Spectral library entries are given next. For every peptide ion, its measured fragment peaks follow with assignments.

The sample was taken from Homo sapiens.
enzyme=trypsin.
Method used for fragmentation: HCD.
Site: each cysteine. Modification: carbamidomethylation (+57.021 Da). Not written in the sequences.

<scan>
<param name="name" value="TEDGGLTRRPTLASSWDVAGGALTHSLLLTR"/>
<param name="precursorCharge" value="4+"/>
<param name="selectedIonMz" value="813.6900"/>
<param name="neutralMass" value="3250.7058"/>
<ions>
  <ion mass_to_charge="110.072" intensity="23" ann="imm. H"/>
  <ion mass_to_charge="175.119" intensity="14" ann="y(1)"/>
  <ion mass_to_charge="276.168" intensity="8" ann="y(2)"/>
  <ion mass_to_charge="389.251" intensity="12" ann="y(3)"/>
  <ion mass_to_charge="411.255" intensity="10" ann="y(7)-H2O^2+"/>
  <ion mass_to_charge="420.260" intensity="42" ann="y(7)^2+"/>
  <ion mass_to_charge="461.778" intensity="8" ann="y(8)-H2O^2+"/>
  <ion mass_to_charge="470.783" intensity="27" ann="y(8)^2+"/>
  <ion mass_to_charge="502.336" intensity="18" ann="y(4)"/>
  <ion mass_to_charge="527.326" intensity="13" ann="y(9)^2+"/>
  <ion mass_to_charge="591.354" intensity="11" ann="y(11)^2+"/>
  <ion mass_to_charge="615.305" intensity="14" ann="b(17)^3+"/>
  <ion mass_to_charge="615.420" intensity="29" ann="y(5)"/>
  <ion mass_to_charge="619.866" intensity="17" ann="y(12)^2+"/>
  <ion mass_to_charge="655.384" intensity="14" ann="y(13)^2+"/>
  <ion mass_to_charge="691.346" intensity="8"/>
  <ion mass_to_charge="702.452" intensity="78" ann="y(6)"/>
  <ion mass_to_charge="704.919" intensity="11" ann="y(14)^2+"/>
  <ion mass_to_charge="705.420" intensity="11" ann="y(14)^2+ iso1"/>
  <ion mass_to_charge="710.019" intensity="8" ann="b(21)^3+"/>
  <ion mass_to_charge="727.406" intensity="23" ann="y(28)^4+"/>
  <ion mass_to_charge="727.657" intensity="36" ann="y(28)^4+ iso1"/>
  <ion mass_to_charge="727.908" intensity="30" ann="y(28)^4+ iso2"/>
  <ion mass_to_charge="756.163" intensity="10" ann="y(29)^4+"/>
  <ion mass_to_charge="756.414" intensity="13" ann="y(29)^4+ iso1"/>
  <ion mass_to_charge="756.660" intensity="11" ann="y(29)^4+ iso2"/>
  <ion mass_to_charge="771.898" intensity="8" ann="b(15)^2+"/>
  <ion mass_to_charge="798.435" intensity="8"/>
  <ion mass_to_charge="799.420" intensity="8"/>
  <ion mass_to_charge="802.684" intensity="14"/>
  <ion mass_to_charge="802.931" intensity="16"/>
  <ion mass_to_charge="803.184" intensity="16"/>
  <ion mass_to_charge="803.430" intensity="18"/>
  <ion mass_to_charge="803.672" intensity="10"/>
  <ion mass_to_charge="805.077" intensity="9" ann="b(24)^3+"/>
  <ion mass_to_charge="805.415" intensity="18" ann="b(24)^3+ iso1"/>
  <ion mass_to_charge="805.739" intensity="8"/>
  <ion mass_to_charge="807.424" intensity="9"/>
  <ion mass_to_charge="807.776" intensity="9"/>
  <ion mass_to_charge="809.191" intensity="36"/>
  <ion mass_to_charge="809.435" intensity="71" ann="precursor-NH3^4+"/>
  <ion mass_to_charge="809.682" intensity="58" ann="precursor-NH3^4+ iso1"/>
  <ion mass_to_charge="839.511" intensity="67" ann="y(7)"/>
  <ion mass_to_charge="841.531" intensity="9"/>
  <ion mass_to_charge="850.766" intensity="8" ann="b(25)^3+"/>
  <ion mass_to_charge="879.773" intensity="10" ann="b(26)^3+"/>
  <ion mass_to_charge="880.108" intensity="21" ann="b(26)^3+ iso1"/>
  <ion mass_to_charge="911.466" intensity="9"/>
  <ion mass_to_charge="922.450" intensity="100" ann="b(17)^2+"/>
  <ion mass_to_charge="940.558" intensity="59" ann="y(8)"/>
  <ion mass_to_charge="971.987" intensity="28" ann="b(18)^2+"/>
  <ion mass_to_charge="1007.505" intensity="19" ann="b(19)^2+"/>
  <ion mass_to_charge="1036.017" intensity="11" ann="b(20)^2+"/>
  <ion mass_to_charge="1053.647" intensity="20" ann="y(9)"/>
  <ion mass_to_charge="1064.526" intensity="28" ann="b(21)^2+"/>
  <ion mass_to_charge="1086.052" intensity="12"/>
  <ion mass_to_charge="1100.047" intensity="57" ann="b(22)^2+"/>
  <ion mass_to_charge="1156.587" intensity="23" ann="b(23)^2+"/>
  <ion mass_to_charge="1185.103" intensity="9"/>
  <ion mass_to_charge="1198.115" intensity="8" ann="b(24)-H2O^2+"/>
  <ion mass_to_charge="1198.609" intensity="14" ann="b(24)-NH3^2+"/>
  <ion mass_to_charge="1207.115" intensity="25" ann="b(24)^2+"/>
  <ion mass_to_charge="1238.727" intensity="16" ann="y(12)"/>
  <ion mass_to_charge="1309.764" intensity="9" ann="y(13)"/>
</ions>
</scan>
Estimated confidence: 0.90

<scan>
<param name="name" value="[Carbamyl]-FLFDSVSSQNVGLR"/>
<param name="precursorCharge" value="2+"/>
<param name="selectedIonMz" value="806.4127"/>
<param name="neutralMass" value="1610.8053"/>
<ions>
  <ion mass_to_charge="145.398" intensity="5"/>
  <ion mass_to_charge="152.088" intensity="4"/>
  <ion mass_to_charge="152.967" intensity="5"/>
  <ion mass_to_charge="163.087" intensity="11" ann="a(1)"/>
  <ion mass_to_charge="175.119" intensity="11" ann="y(1)"/>
  <ion mass_to_charge="181.079" intensity="5"/>
  <ion mass_to_charge="191.081" intensity="42" ann="b(1)"/>
  <ion mass_to_charge="198.086" intensity="7"/>
  <ion mass_to_charge="207.636" intensity="7"/>
  <ion mass_to_charge="214.748" intensity="6"/>
  <ion mass_to_charge="221.166" intensity="9"/>
  <ion mass_to_charge="221.190" intensity="7"/>
  <ion mass_to_charge="230.161" intensity="7"/>
  <ion mass_to_charge="233.163" intensity="5"/>
  <ion mass_to_charge="269.294" intensity="6"/>
  <ion mass_to_charge="279.025" intensity="7"/>
  <ion mass_to_charge="304.166" intensity="60" ann="b(2)"/>
  <ion mass_to_charge="330.179" intensity="7"/>
  <ion mass_to_charge="345.223" intensity="17" ann="y(3)"/>
  <ion mass_to_charge="355.158" intensity="10"/>
  <ion mass_to_charge="376.184" intensity="8" ann="int LFD"/>
  <ion mass_to_charge="566.291" intensity="51"/>
  <ion mass_to_charge="676.859" intensity="8"/>
  <ion mass_to_charge="727.408" intensity="10"/>
  <ion mass_to_charge="736.381" intensity="48"/>
  <ion mass_to_charge="744.899" intensity="8"/>
  <ion mass_to_charge="773.427" intensity="29" ann="y(7)"/>
  <ion mass_to_charge="783.745" intensity="10"/>
  <ion mass_to_charge="783.880" intensity="10"/>
  <ion mass_to_charge="808.356" intensity="12"/>
  <ion mass_to_charge="843.453" intensity="47"/>
  <ion mass_to_charge="860.458" intensity="100" ann="y(8)"/>
  <ion mass_to_charge="904.389" intensity="10"/>
  <ion mass_to_charge="942.498" intensity="13" ann="y(9)-NH3"/>
  <ion mass_to_charge="959.517" intensity="15" ann="y(9)"/>
  <ion mass_to_charge="1002.463" intensity="12"/>
  <ion mass_to_charge="1003.445" intensity="11"/>
  <ion mass_to_charge="1046.557" intensity="29" ann="y(10)"/>
  <ion mass_to_charge="1161.589" intensity="47" ann="y(11)"/>
  <ion mass_to_charge="1308.659" intensity="28" ann="y(12)"/>
  <ion mass_to_charge="1572.537" intensity="11"/>
</ions>
</scan>
Estimated confidence: 0.99

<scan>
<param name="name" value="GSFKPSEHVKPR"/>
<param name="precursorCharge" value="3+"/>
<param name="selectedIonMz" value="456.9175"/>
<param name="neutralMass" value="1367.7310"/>
<ions>
  <ion mass_to_charge="110.072" intensity="66" ann="imm. H"/>
  <ion mass_to_charge="117.067" intensity="6" ann="a(2)"/>
  <ion mass_to_charge="120.081" intensity="41" ann="imm. F"/>
  <ion mass_to_charge="128.071" intensity="9"/>
  <ion mass_to_charge="129.102" intensity="100"/>
  <ion mass_to_charge="130.087" intensity="7"/>
  <ion mass_to_charge="136.076" intensity="5"/>
  <ion mass_to_charge="147.113" intensity="5"/>
  <ion mass_to_charge="155.093" intensity="7"/>
  <ion mass_to_charge="157.097" intensity="5" ann="int PS-CO"/>
  <ion mass_to_charge="167.082" intensity="4" ann="int PS-H2O"/>
  <ion mass_to_charge="175.119" intensity="18" ann="y(1)"/>
  <ion mass_to_charge="185.092" intensity="5" ann="int PS"/>
  <ion mass_to_charge="207.113" intensity="6"/>
  <ion mass_to_charge="209.140" intensity="5" ann="int HV-CO"/>
  <ion mass_to_charge="212.139" intensity="4"/>
  <ion mass_to_charge="221.103" intensity="4"/>
  <ion mass_to_charge="231.019" intensity="4"/>
  <ion mass_to_charge="231.149" intensity="4"/>
  <ion mass_to_charge="237.135" intensity="9" ann="int HV"/>
  <ion mass_to_charge="240.134" intensity="5"/>
  <ion mass_to_charge="246.123" intensity="7"/>
  <ion mass_to_charge="249.098" intensity="13" ann="int EH-H2O"/>
  <ion mass_to_charge="255.145" intensity="7" ann="y(2)-NH3"/>
  <ion mass_to_charge="266.125" intensity="9"/>
  <ion mass_to_charge="267.108" intensity="5" ann="int EH"/>
  <ion mass_to_charge="272.172" intensity="36" ann="y(2)"/>
  <ion mass_to_charge="274.118" intensity="6" ann="b(3)-H2O"/>
  <ion mass_to_charge="276.172" intensity="11" ann="int FK"/>
  <ion mass_to_charge="288.666" intensity="13"/>
  <ion mass_to_charge="296.125" intensity="8" ann="int PSE-H2O"/>
  <ion mass_to_charge="305.135" intensity="5"/>
  <ion mass_to_charge="314.135" intensity="6" ann="int PSE"/>
  <ion mass_to_charge="318.701" intensity="32" ann="y(5)^2+"/>
  <ion mass_to_charge="323.144" intensity="4"/>
  <ion mass_to_charge="331.170" intensity="4"/>
  <ion mass_to_charge="343.071" intensity="9"/>
  <ion mass_to_charge="354.801" intensity="5"/>
  <ion mass_to_charge="374.218" intensity="8" ann="y(6)-H2O^2+"/>
  <ion mass_to_charge="394.219" intensity="6"/>
  <ion mass_to_charge="400.267" intensity="47" ann="y(3)"/>
  <ion mass_to_charge="417.734" intensity="4" ann="y(7)-H2O^2+"/>
  <ion mass_to_charge="421.712" intensity="5"/>
  <ion mass_to_charge="422.210" intensity="11"/>
  <ion mass_to_charge="426.743" intensity="15" ann="y(7)^2+"/>
  <ion mass_to_charge="431.729" intensity="7"/>
  <ion mass_to_charge="435.707" intensity="7" ann="b(8)^2+"/>
  <ion mass_to_charge="450.915" intensity="4" ann="precursor-H2O^3+"/>
  <ion mass_to_charge="451.193" intensity="9" ann="int PSEH"/>
  <ion mass_to_charge="451.251" intensity="5" ann="precursor-H2O^3+ iso1"/>
  <ion mass_to_charge="466.259" intensity="8" ann="y(8)-H2O^2+"/>
  <ion mass_to_charge="475.265" intensity="78" ann="y(8)^2+"/>
  <ion mass_to_charge="499.336" intensity="62" ann="y(4)"/>
  <ion mass_to_charge="530.802" intensity="4" ann="y(9)-NH3^2+"/>
  <ion mass_to_charge="539.313" intensity="18" ann="y(9)^2+"/>
  <ion mass_to_charge="550.261" intensity="7" ann="int PSEHV"/>
  <ion mass_to_charge="636.394" intensity="24" ann="y(5)"/>
  <ion mass_to_charge="668.207" intensity="9"/>
  <ion mass_to_charge="733.349" intensity="10" ann="b(7)"/>
  <ion mass_to_charge="749.217" intensity="6"/>
  <ion mass_to_charge="765.432" intensity="7" ann="y(6)"/>
  <ion mass_to_charge="767.281" intensity="5"/>
  <ion mass_to_charge="852.471" intensity="10" ann="y(7)"/>
  <ion mass_to_charge="949.520" intensity="16" ann="y(8)"/>
</ions>
</scan>
Estimated confidence: 0.99

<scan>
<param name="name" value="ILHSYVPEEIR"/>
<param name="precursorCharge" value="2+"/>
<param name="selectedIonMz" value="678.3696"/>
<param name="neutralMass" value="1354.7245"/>
<ions>
  <ion mass_to_charge="120.081" intensity="5"/>
  <ion mass_to_charge="129.102" intensity="8"/>
  <ion mass_to_charge="130.087" intensity="3"/>
  <ion mass_to_charge="136.076" intensity="14" ann="imm. Y"/>
  <ion mass_to_charge="144.077" intensity="7"/>
  <ion mass_to_charge="147.113" intensity="6"/>
  <ion mass_to_charge="172.072" intensity="34"/>
  <ion mass_to_charge="175.119" intensity="17" ann="y(1)"/>
  <ion mass_to_charge="199.181" intensity="10" ann="a(2)"/>
  <ion mass_to_charge="223.108" intensity="5"/>
  <ion mass_to_charge="225.099" intensity="25" ann="int HS"/>
  <ion mass_to_charge="232.140" intensity="4"/>
  <ion mass_to_charge="240.134" intensity="6"/>
  <ion mass_to_charge="251.150" intensity="12" ann="int LH"/>
  <ion mass_to_charge="285.156" intensity="15"/>
  <ion mass_to_charge="288.203" intensity="31" ann="y(2)"/>
  <ion mass_to_charge="310.177" intensity="5"/>
  <ion mass_to_charge="325.187" intensity="5"/>
  <ion mass_to_charge="346.224" intensity="8" ann="b(3)-H2O"/>
  <ion mass_to_charge="351.167" intensity="8"/>
  <ion mass_to_charge="356.145" intensity="5" ann="int PEE"/>
  <ion mass_to_charge="364.234" intensity="35" ann="b(3)"/>
  <ion mass_to_charge="368.193" intensity="8"/>
  <ion mass_to_charge="369.176" intensity="4"/>
  <ion mass_to_charge="379.209" intensity="4"/>
  <ion mass_to_charge="386.204" intensity="6"/>
  <ion mass_to_charge="388.162" intensity="7" ann="int HSY"/>
  <ion mass_to_charge="417.247" intensity="6" ann="y(3)"/>
  <ion mass_to_charge="422.209" intensity="8"/>
  <ion mass_to_charge="451.267" intensity="7" ann="b(4)"/>
  <ion mass_to_charge="469.226" intensity="5"/>
  <ion mass_to_charge="477.232" intensity="5"/>
  <ion mass_to_charge="477.727" intensity="6"/>
  <ion mass_to_charge="487.231" intensity="11" ann="int HSYV"/>
  <ion mass_to_charge="516.268" intensity="5"/>
  <ion mass_to_charge="556.281" intensity="43" ann="y(9)-H2O^2+"/>
  <ion mass_to_charge="565.286" intensity="47" ann="y(9)^2+"/>
  <ion mass_to_charge="572.311" intensity="6"/>
  <ion mass_to_charge="596.321" intensity="6" ann="b(5)-H2O"/>
  <ion mass_to_charge="612.824" intensity="6" ann="y(10)-H2O^2+"/>
  <ion mass_to_charge="614.330" intensity="5" ann="b(5)"/>
  <ion mass_to_charge="617.316" intensity="10"/>
  <ion mass_to_charge="621.828" intensity="4" ann="y(10)^2+"/>
  <ion mass_to_charge="626.315" intensity="8" ann="y(5)-NH3"/>
  <ion mass_to_charge="643.341" intensity="55" ann="y(5)"/>
  <ion mass_to_charge="648.826" intensity="4"/>
  <ion mass_to_charge="669.371" intensity="6" ann="precursor-H2O^2+"/>
  <ion mass_to_charge="670.341" intensity="5"/>
  <ion mass_to_charge="713.403" intensity="7" ann="b(6)"/>
  <ion mass_to_charge="742.410" intensity="26" ann="y(6)"/>
  <ion mass_to_charge="746.359" intensity="4"/>
  <ion mass_to_charge="758.411" intensity="5"/>
  <ion mass_to_charge="826.386" intensity="4"/>
  <ion mass_to_charge="843.411" intensity="83"/>
  <ion mass_to_charge="905.474" intensity="50" ann="y(7)"/>
  <ion mass_to_charge="954.446" intensity="7"/>
  <ion mass_to_charge="971.469" intensity="13"/>
  <ion mass_to_charge="974.494" intensity="5" ann="y(8)-H2O"/>
  <ion mass_to_charge="992.506" intensity="100" ann="y(8)"/>
  <ion mass_to_charge="1002.491" intensity="7"/>
  <ion mass_to_charge="1072.519" intensity="20"/>
  <ion mass_to_charge="1082.530" intensity="4"/>
  <ion mass_to_charge="1129.565" intensity="18" ann="y(9)"/>
  <ion mass_to_charge="1185.603" intensity="10"/>
</ions>
</scan>
Estimated confidence: 0.99